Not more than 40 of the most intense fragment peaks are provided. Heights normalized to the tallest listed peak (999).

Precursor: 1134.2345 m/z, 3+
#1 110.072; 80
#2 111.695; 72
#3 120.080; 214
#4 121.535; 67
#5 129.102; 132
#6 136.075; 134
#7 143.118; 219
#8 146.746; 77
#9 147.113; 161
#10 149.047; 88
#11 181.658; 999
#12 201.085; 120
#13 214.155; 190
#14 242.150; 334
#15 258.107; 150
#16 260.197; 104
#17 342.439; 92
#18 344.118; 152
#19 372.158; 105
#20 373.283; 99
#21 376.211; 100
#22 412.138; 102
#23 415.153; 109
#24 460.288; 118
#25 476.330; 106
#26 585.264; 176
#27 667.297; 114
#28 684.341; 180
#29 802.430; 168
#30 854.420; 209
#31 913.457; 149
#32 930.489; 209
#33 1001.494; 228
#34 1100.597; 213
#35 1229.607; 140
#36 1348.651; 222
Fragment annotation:
ion	m/z
y1 +K	147.113
y2 +L	260.197
y3 +I	373.283
y7	802.430
y8 +Q	930.489
y10 +GL	1100.597
b2 +[+57.0215]-LA	242.150
b6	585.264
y1-H2O	129.102
y8-NH3	913.457
b7-NH3	667.297
a1	143.118
a2	214.155
internal-AE	201.085
internal-QE	258.107
internal-GGND	344.118
imm(F)	120.080
Potential peptides: {"[+57.0215]-LAGGNDVGIFVAGIQEGTSAEQEGLQEGDQILK": "30%"}
Precursor neutral mass: 3399.682 Da

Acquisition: Organism of origin: Mus musculus. Conditions of this sample: material: keratinocytes; genotype: Cre-inducible TurboID-MAP3K1 transgenic. Digestion enzyme: trypsin. Tandem mass spectra were obtained on Orbitrap Eclipse by means of HCD fragmentation.